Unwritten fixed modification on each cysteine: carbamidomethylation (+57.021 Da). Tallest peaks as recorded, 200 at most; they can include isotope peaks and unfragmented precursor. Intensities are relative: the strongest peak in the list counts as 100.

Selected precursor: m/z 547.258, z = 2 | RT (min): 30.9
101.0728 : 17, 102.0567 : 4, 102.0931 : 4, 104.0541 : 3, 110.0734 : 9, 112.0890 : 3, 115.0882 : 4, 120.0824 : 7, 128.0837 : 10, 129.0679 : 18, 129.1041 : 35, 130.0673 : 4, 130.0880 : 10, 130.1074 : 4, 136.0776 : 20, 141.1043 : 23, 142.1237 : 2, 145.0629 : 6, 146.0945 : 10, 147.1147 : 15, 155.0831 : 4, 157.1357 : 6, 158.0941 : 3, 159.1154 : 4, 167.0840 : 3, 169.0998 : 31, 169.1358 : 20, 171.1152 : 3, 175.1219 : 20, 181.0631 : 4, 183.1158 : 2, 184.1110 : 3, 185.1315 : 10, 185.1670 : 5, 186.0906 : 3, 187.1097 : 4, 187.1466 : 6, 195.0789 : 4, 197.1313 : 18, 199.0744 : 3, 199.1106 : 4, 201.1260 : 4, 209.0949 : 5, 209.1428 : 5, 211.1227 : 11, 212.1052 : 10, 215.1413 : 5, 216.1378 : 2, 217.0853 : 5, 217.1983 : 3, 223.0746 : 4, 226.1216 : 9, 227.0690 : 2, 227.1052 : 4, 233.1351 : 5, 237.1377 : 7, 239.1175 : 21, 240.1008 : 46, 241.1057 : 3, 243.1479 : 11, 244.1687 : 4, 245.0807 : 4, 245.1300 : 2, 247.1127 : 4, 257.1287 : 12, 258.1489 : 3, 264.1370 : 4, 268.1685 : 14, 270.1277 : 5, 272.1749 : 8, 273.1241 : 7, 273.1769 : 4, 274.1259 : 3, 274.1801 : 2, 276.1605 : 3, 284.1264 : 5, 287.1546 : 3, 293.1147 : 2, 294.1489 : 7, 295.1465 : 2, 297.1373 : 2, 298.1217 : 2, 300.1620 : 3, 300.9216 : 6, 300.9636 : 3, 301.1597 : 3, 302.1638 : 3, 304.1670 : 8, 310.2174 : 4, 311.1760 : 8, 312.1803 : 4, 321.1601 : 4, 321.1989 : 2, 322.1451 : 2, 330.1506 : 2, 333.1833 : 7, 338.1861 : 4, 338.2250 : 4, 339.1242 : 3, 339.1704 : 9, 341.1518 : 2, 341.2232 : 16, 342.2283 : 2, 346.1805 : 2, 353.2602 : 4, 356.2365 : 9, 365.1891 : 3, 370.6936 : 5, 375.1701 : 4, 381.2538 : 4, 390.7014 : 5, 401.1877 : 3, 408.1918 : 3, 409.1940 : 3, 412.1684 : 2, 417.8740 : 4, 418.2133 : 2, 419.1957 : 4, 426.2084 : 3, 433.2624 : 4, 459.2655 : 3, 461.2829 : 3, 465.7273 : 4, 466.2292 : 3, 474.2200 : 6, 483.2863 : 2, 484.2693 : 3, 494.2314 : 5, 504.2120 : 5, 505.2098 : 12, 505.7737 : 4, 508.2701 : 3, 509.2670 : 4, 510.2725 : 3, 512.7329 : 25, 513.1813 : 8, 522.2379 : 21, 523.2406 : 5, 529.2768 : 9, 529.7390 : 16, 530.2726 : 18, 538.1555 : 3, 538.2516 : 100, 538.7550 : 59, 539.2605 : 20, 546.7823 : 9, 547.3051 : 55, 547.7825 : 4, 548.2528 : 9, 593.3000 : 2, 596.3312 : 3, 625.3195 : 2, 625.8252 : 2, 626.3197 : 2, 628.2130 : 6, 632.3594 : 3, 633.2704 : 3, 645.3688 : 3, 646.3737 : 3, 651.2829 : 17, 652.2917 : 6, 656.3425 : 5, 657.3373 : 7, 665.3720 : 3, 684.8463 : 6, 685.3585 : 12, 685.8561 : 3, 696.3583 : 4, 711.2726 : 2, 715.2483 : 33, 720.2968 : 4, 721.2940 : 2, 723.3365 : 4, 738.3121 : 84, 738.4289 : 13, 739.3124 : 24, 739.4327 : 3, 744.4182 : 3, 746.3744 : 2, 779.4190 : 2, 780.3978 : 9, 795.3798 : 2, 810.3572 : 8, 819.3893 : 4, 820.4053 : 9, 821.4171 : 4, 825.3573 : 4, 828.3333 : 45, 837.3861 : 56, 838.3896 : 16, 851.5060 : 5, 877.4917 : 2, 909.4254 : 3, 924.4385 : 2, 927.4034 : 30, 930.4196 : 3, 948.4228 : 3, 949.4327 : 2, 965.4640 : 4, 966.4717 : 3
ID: QQVSEW(+31.99)ER
Reliability: 90%
PTMs: dioxidation on W6
Calculated monoisotopic mass: 1092.4836 Da
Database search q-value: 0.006
Order not shown by the fragments: none
Ion assignments: 101.0728 a1; 102.0567 immonium E; 112.0890 immonium R-NH3; 158.0941 y1-NH3; 175.1219 y1; 239.1175 b2-H2O; 240.1008 b2-NH3; 241.1057 b2-NH3 isotope; 257.1287 b2; 304.1670 y2; 338.1861 b3-H2O; 339.1704 b3-NH3; 419.1957 y6^2+; 426.2084 b4-NH3; 474.2200 y7-H2O^2+; 505.2098 y3-NH3; 522.2379 y3; 523.2406 y3 isotope; 538.2516 parent-H2O^2+; 538.7550 parent-H2O^2+ isotope; 539.2605 parent-H2O^2+ 2nd isotope; 633.2704 y4-H2O; 651.2829 y4; 652.2917 y4 isotope; 720.2968 y5-H2O; 721.2940 y5-H2O isotope; 738.3121 y5; 739.3124 y5 isotope; 837.3861 y6; 838.3896 y6 isotope; 948.4228 y7-NH3; 949.4327 y7-NH3 isotope

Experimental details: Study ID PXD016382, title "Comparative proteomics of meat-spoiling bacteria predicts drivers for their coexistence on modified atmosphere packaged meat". Recorded for this sample: material: bacterial cells; medium: meat simulation medium; time: exponential growth phase. Peptides were generated by digestion with trypsin. Fragment spectra were generated by HCD and measured on Q Exactive HF-X.